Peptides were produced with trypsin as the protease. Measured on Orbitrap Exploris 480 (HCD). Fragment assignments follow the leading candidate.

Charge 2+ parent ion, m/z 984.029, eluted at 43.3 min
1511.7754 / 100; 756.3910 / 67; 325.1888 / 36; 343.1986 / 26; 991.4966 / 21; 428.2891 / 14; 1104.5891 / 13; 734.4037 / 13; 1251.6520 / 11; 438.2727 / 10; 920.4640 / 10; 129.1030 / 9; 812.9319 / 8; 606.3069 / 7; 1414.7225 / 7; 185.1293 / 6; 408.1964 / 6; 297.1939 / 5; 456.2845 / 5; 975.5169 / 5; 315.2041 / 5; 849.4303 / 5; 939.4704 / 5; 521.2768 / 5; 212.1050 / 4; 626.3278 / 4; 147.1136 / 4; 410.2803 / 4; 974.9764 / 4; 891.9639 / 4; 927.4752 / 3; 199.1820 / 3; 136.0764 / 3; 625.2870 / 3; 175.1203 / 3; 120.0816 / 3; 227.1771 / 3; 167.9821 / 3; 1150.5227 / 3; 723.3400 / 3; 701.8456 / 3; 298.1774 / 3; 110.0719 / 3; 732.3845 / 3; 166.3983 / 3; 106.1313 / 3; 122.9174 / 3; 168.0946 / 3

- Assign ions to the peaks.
  175.1203 [y1 +R], 606.3069 [y6], 734.4037 [y7 +K], 849.4303 [y8 +D], 920.4640 [y9 +A], 991.4966 [y10 +A], 1104.5891 [y11 +I], 1251.6520 [y12 +F], 626.3278 [y12(2+)], 1414.7225 [y13 +Y], 1511.7754 [y14 +P], 756.3910 [y14(2+)], 812.9319 [y15(2+) +I], 891.9639 [y17(2+) +GT], 927.4752 [y18(2+) +A], 185.1293 [b2 +IA], 343.1986 [b4 +GT], 456.2845 [b5 +I], 325.1888 [b4-H2O], 438.2727 [b5-H2O], 315.2041 [a4], 428.2891 [a5], 975.5169 [precursor-NH3(2+)], 408.1964 [internal PYF], 521.2768 [internal IPYF], 120.0816 [imm F], 136.0764 [imm Y]

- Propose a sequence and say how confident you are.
  1) IAGTIPYFIAADKGGMVSR [secure]

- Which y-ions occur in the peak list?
  y1, y6, y7, y8, y9, y10, y11, y12, y13, y14, y15, y17 and y18.